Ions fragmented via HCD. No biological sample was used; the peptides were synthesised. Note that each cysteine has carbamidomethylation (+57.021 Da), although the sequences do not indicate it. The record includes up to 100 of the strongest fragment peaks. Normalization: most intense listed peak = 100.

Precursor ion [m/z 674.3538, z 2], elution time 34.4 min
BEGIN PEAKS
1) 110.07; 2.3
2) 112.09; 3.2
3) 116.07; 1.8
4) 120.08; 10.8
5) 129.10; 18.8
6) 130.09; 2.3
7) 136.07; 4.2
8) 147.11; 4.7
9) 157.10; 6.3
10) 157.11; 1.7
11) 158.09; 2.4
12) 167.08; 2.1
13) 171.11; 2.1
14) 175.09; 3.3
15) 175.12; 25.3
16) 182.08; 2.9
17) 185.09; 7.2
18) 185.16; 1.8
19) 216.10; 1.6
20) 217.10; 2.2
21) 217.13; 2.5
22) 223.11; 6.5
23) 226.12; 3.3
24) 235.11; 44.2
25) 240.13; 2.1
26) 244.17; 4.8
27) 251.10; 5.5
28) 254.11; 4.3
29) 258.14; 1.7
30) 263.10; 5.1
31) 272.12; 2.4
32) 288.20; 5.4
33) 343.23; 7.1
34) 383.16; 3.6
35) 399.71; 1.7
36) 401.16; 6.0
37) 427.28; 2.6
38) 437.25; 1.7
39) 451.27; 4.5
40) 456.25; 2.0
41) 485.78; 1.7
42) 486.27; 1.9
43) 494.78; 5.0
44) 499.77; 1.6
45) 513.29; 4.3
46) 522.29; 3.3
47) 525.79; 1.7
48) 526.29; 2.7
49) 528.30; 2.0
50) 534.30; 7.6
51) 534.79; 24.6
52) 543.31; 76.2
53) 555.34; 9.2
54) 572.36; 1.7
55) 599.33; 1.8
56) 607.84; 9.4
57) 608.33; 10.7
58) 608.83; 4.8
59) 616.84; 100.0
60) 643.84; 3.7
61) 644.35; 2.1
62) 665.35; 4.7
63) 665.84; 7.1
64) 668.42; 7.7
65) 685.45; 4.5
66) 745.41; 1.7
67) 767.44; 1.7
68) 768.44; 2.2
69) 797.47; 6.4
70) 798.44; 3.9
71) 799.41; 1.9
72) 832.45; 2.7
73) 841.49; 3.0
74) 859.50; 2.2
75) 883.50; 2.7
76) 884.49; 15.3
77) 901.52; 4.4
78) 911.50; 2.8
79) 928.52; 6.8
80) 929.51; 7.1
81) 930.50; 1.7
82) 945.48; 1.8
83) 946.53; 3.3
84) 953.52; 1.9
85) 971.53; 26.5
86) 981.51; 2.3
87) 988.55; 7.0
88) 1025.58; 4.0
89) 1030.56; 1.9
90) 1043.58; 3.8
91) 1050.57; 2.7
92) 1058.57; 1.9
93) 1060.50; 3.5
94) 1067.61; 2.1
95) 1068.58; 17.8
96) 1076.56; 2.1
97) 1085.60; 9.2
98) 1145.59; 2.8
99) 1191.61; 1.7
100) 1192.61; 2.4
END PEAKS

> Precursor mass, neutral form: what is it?
Applying (m/z − 1.00728) × 2 yields 1346.693 Da.

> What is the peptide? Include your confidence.
DFPSSEIQRLR
Chance of being right: 0.99
Other candidates: -

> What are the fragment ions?
112.09: immonium R-NH3, 120.08: immonium F, 157.10: int. PS-CO, 157.11: y1-H2O, 158.09: y1-NH3, 167.08: int. PS-H2O, 175.12: y1, 185.09: int. PS, 235.11: a2, 254.11: int. PSS-H2O, 263.10: b2, 272.12: int. PSS, 288.20: y2, 343.23: y5(2+), 401.16: int. PSSE, 427.28: y3-NH3, 451.27: y7(2+), 485.78: y8-H2O(2+), 486.27: y8-NH3(2+), 494.78: y8(2+), 534.30: y9-H2O(2+), 534.79: y9-NH3(2+), 543.31: y9(2+), 555.34: y4-NH3, 572.36: y4, 607.84: y10-H2O(2+), 608.33: y10-H2O(2+) isotope, 616.84: y10(2+), 665.35: p-H2O(2+), 665.84: p-NH3(2+), 668.42: y5-NH3, 685.45: y5, 797.47: y6-NH3, 884.49: y7-NH3, 901.52: y7, 971.53: y8-NH3, 988.55: y8, 1060.50: b9, 1068.58: y9-NH3, 1085.60: y9

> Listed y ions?
y1, y2, y4, y5, y7, y8, y9 and y10.

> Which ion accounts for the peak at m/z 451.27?
Ion y7(2+) is the peak at m/z 451.27: the last 7 residues (SEIQRLR), charge 2+.

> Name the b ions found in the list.
b2 and b9.

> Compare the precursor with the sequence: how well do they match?
With a calculated m/z of 674.3544, the error comes to -0.9 ppm.